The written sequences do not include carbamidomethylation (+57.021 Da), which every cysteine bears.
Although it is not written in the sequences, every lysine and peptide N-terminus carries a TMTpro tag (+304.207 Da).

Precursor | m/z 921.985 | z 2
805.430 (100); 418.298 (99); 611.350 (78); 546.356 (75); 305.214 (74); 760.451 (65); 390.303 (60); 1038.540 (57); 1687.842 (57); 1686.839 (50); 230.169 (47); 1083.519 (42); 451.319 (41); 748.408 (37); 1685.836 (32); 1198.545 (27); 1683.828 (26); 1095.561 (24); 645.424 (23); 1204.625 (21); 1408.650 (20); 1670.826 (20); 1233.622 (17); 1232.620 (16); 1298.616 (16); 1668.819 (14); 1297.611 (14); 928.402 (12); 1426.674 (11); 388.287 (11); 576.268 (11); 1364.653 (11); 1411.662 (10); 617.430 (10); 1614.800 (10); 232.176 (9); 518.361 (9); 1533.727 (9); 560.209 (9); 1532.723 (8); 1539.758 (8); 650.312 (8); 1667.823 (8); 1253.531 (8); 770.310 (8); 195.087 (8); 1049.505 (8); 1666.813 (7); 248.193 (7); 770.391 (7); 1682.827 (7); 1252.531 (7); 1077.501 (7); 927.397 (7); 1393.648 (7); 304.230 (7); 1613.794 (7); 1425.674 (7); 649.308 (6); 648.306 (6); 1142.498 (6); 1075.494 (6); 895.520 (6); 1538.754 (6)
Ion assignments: 451.319 = y1 +K, 611.350 = y2 +C, 748.408 = y3 +H, 805.430 = y4 +G, 1083.519 = y6 +YD, 1198.545 = y7 +D, 1297.611 = y8 +V, 649.308 = y8++, 1425.674 = y9 +Q, 418.298 = b1 +I, 546.356 = b2 +Q, 645.424 = b3 +V, 760.451 = b4 +D, 1038.540 = b6 +YD, 1095.561 = b7 +G, 1232.620 = b8 +H, 1408.650 = y9-NH3, 390.303 = a1, 518.361 = a2, 617.430 = a3, 1204.625 = a8, 195.087 = internal GH, 305.214 = cleaved tag, 1233.622 = b8 isotope, 1298.616 = y8 isotope, 1426.674 = y9 isotope
Match: IQVDYDGHCK
Certainty: 0.99
PTMs: only the fixed ones | Molecular formula: C68[13C]14H129N17[15N]4O24S | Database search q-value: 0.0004

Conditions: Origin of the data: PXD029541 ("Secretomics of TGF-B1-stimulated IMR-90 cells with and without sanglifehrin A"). Organism of origin: Homo sapiens. Experimental condition: strain: IMR-90; material: lung fibroblast culture supernatant (secretome); method: TMT multiplexed, Orbitrap Fusion Lumos; extract: tryptic peptides. Proteolytic enzyme: trypsin.